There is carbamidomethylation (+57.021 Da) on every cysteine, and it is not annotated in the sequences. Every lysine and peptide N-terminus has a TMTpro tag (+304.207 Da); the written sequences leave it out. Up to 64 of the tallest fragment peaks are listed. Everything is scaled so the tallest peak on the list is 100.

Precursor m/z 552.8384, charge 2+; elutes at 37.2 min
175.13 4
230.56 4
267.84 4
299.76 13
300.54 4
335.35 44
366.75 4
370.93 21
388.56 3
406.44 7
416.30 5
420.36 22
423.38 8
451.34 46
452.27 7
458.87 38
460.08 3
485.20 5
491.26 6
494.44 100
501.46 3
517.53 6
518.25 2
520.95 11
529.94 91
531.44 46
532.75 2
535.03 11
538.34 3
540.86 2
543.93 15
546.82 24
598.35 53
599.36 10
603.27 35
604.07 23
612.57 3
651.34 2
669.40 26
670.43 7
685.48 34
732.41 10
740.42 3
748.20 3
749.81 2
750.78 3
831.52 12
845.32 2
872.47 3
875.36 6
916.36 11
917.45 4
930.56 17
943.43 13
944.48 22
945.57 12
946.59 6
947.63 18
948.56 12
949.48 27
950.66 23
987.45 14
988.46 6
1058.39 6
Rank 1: DAIQVVR 0.90
Mods: only the fixed ones
Calculated monoisotopic mass: 1103.6623 Da
Precursor mass error: -0.1 ppm
Intensity explained: 12%
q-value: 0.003
Organism: Homo sapiens
Annotated peaks:
175.13 4 y1
230.56 4 unknown
267.84 4 unknown
299.76 13 unknown
300.54 4 unknown
335.35 44 unknown
366.75 4 unknown
370.93 21 unknown
388.56 3 unknown
406.44 7 unknown
416.30 5 unknown
420.36 22 b1
423.38 8 unknown
451.34 46 unknown
452.27 7 unknown
458.87 38 unknown
460.08 3 unknown
485.20 5 unknown
491.26 6 b2
494.44 100 unknown
501.46 3 y4
517.53 6 unknown
518.25 2 unknown
520.95 11 unknown
529.94 91 unknown
531.44 46 unknown
532.75 2 unknown
535.03 11 unknown
538.34 3 unknown
540.86 2 unknown
543.93 15 parent-H2O++
546.82 24 unknown
598.35 53 unknown
599.36 10 unknown
603.27 35 unknown
604.07 23 unknown
612.57 3 unknown
651.34 2 unknown
669.40 26 unknown
670.43 7 unknown
685.48 34 y6
732.41 10 b4
740.42 3 unknown
748.20 3 unknown
749.81 2 unknown
750.78 3 unknown
831.52 12 b5
845.32 2 unknown
872.47 3 unknown
875.36 6 unknown
916.36 11 unknown
917.45 4 unknown
930.56 17 b6
943.43 13 unknown
944.48 22 unknown
945.57 12 unknown
946.59 6 unknown
947.63 18 unknown
948.56 12 unknown
949.48 27 unknown
950.66 23 unknown
987.45 14 unknown
988.46 6 unknown
1058.39 6 unknown

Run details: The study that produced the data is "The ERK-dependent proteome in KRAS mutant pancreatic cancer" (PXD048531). The material is from Homo sapiens. The study maps ERK-dependent protein and phosphosite changes in KRAS mutant pancreatic cancer cell lines treated with the selective ERK1/2 inhibitor SCH772984 or DMSO for 1 and 24 h. Each cell line forms one TMTpro 16-plex set (quadruplicates per condition and time), fractionated by high-pH reversed phase and analysed for global proteome and Fe-NTA/TiO2-enriched phosphoproteome. The sample: material: cultured cells; health: pancreatic ductal adenocarcinoma (KRAS mutant); extract: total peptides (global proteome); multiplexed conditions: SCH772984 1 uM vs vehicle (DMSO), 1 h and 24 h; fraction: 16. The sample was digested using trypsin. MS2 spectra: CID, acquired on Orbitrap Fusion Lumos. Low-resolution MS/MS; allow 0.5 m/z on fragment masses.